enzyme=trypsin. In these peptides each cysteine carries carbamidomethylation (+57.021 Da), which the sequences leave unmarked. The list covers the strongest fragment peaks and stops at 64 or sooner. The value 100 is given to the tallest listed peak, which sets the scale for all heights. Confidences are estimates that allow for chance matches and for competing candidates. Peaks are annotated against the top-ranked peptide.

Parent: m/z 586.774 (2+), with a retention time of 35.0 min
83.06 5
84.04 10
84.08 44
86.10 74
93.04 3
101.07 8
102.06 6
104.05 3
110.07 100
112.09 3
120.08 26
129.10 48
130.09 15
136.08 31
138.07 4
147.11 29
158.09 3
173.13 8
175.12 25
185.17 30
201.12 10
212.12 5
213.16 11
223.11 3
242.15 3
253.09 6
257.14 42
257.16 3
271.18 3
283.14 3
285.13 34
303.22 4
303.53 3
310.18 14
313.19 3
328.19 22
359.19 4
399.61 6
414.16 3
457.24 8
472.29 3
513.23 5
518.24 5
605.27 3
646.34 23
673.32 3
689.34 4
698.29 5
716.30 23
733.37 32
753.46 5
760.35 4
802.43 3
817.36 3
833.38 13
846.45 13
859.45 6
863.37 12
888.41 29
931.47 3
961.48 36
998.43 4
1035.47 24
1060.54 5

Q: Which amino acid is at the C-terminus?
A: Lysine (K).

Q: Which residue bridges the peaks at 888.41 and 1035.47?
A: Measured gap 147.06 versus residue mass 147.07: a match to phenylalanine (F).

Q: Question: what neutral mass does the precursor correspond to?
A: 1171.533 Da, from (m/z − 1.00728) × 2.

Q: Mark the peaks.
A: 147.11 -> y1, 310.18 -> y2, 457.24 -> y3, 673.32 -> y5, 760.35 -> y6, 888.41 -> y8, 1035.47 -> y9, 518.24 -> y9^2, 285.13 -> b2, 716.30 -> b7, 863.37 -> b8, 129.10 -> y1-H2O, 130.09 -> y1-NH3, 698.29 -> b7-H2O, 257.14 -> a2, 84.08 -> Imm-K-NH3, 110.07 -> Imm-H, 120.08 -> Imm-F, 136.08 -> Imm-Y

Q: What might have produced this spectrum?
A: HFGASTDFYK
Confidence in the match: firm, 99%

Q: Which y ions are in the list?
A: y1, y2, y3, y5, y6, y8 and y9.

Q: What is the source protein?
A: Protein transport protein Sec24B (A0A5K4F275), residues 708 to 717.

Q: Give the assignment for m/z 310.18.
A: The m/z 310.18 peak is y2, meaning the last 2 residues (YK), charge 1+.